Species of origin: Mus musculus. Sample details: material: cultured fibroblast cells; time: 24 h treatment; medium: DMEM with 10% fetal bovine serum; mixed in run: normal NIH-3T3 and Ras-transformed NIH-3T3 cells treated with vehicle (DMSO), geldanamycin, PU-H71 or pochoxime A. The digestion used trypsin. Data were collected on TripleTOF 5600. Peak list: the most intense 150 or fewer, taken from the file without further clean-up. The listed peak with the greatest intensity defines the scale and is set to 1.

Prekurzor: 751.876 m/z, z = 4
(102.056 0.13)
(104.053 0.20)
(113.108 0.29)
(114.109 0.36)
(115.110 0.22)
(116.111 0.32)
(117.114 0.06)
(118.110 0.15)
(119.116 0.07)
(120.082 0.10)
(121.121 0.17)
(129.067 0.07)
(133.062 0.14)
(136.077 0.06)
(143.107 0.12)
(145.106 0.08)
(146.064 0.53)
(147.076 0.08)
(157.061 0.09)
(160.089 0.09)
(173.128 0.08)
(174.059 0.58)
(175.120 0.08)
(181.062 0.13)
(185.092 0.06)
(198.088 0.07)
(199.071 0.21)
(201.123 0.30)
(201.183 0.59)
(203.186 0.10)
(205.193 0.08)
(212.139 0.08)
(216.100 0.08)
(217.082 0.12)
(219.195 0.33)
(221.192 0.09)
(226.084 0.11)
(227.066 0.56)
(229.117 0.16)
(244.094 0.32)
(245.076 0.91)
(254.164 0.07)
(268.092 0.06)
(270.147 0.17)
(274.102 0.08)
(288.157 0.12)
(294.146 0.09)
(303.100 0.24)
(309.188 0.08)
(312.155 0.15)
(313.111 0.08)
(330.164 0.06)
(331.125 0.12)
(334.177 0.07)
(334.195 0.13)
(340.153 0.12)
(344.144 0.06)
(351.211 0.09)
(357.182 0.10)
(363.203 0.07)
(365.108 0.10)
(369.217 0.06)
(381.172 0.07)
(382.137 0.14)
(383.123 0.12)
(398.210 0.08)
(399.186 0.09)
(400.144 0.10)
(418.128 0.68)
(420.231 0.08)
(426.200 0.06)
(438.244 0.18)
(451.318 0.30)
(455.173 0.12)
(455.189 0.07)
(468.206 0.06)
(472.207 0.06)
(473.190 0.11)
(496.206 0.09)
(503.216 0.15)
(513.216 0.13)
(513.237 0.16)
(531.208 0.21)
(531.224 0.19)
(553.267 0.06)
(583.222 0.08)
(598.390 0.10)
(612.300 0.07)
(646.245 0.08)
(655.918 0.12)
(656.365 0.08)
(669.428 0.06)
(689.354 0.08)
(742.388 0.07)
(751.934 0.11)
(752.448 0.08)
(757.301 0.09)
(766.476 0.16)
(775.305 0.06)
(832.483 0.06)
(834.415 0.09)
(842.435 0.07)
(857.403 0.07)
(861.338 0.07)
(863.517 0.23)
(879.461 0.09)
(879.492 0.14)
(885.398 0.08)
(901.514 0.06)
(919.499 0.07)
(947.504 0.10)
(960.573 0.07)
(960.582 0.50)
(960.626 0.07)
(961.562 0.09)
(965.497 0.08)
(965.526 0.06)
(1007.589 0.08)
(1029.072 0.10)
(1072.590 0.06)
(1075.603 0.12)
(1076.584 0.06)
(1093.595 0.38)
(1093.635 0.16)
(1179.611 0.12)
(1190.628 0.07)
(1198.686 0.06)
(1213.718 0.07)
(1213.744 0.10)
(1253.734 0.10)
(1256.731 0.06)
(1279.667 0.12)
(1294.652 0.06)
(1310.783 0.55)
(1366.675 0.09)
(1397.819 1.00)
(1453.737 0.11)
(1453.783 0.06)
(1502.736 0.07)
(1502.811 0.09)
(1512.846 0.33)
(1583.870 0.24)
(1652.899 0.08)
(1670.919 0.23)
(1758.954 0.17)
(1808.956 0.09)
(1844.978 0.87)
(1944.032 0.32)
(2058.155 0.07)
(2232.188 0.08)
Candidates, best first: {"[Acetyl]-MEDIDQSSLVSSSADSPPRPPPAFK[iTRAQ8plex]": "99%"}
Share of listed intensity explained: 58%
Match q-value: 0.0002
Protein: Reticulon-4 (Rtn4, Q99P72)
Neutral mass: 3003.475 Da
Peak annotations: 102.056: imm(E); 104.053: imm(M); 113.108: tag reporter; 114.109: tag reporter; 115.110: tag reporter; 116.111: tag reporter; 117.114: tag reporter; 118.110: tag reporter; 119.116: tag reporter; 121.121: tag reporter; 146.064: a_1; 173.128: SL-CO internal; 174.059: b_1; 185.092: SP internal; 198.088: QS-H2O internal; 201.123: SL internal; 216.100: QS internal; 217.082: ED-CO internal; 227.066: ED-H2O internal; 229.117: DI internal; 244.094: DQ internal; 245.076: ED internal; 270.147: SSL-H2O internal; 274.102: SAD internal; 288.157: SSL internal; 303.100: b_2; 331.125: DQS internal; 344.144: DID internal; 351.211: PPR internal; 363.203: PPPA internal; 418.128: b_3; 438.244: SPPR internal; 451.318: y_1; 472.207: DIDQ internal; 473.190: EDID internal; 503.216: a_4; 531.208: b_4; 598.390: y_2; 646.245: b_5; 669.428: y_3; 766.476: y_4; 861.338: b_7; 863.517: y_5; 960.582: y_6; 1029.072: y_17++; 1072.590: y_18++; 1213.744: y_8; 1310.783: y_9; 1397.819: y_10; 1512.846: y_11; 1583.870: y_12; 1652.899: y_13-H2O; 1670.919: y_13; 1844.978: y_15; 1944.032: y_16